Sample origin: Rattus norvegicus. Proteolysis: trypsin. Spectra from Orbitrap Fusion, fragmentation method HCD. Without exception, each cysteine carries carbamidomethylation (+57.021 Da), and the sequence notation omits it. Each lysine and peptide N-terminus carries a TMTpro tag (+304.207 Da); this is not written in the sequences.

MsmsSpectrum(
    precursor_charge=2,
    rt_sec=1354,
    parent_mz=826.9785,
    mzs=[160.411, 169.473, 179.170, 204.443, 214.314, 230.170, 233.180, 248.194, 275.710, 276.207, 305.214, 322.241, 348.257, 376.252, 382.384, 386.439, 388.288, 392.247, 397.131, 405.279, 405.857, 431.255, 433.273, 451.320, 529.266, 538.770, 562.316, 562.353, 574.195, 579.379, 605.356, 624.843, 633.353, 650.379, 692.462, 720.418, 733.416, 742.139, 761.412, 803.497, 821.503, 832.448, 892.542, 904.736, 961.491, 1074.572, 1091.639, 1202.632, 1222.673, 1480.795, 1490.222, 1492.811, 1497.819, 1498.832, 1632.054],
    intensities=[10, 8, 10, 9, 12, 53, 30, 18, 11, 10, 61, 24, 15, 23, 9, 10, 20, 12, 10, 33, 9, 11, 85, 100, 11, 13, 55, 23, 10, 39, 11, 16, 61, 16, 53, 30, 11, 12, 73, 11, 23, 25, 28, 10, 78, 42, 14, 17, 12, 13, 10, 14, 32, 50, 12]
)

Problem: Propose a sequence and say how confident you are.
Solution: QEAQAEIQK (very strong)

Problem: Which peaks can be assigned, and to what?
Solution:
m/z 451.320: y1+
m/z 579.379: y2+
m/z 692.462: y3+
m/z 821.503: y4+
m/z 892.542: y5+
m/z 1091.639: y7+
m/z 433.273: b1+
m/z 562.316: b2+
m/z 633.353: b3+
m/z 761.412: b4+
m/z 832.448: b5+
m/z 961.491: b6+
m/z 1074.572: b7+
m/z 1202.632: b8+
m/z 562.353: y2-NH3+
m/z 803.497: y4-H2O+
m/z 405.279: a1+
m/z 605.356: a3+
m/z 733.416: a4+
m/z 305.214: intact tag

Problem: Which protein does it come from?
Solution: Diaphanous-related formin 2 (Diaph2, A0A8I5ZUN2), residues 521 to 529 (shared; other genes: 1).

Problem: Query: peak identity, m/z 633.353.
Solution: The peak at m/z 633.353 comes from b3+, that is, the first 3 residues (QEA), charge 1+.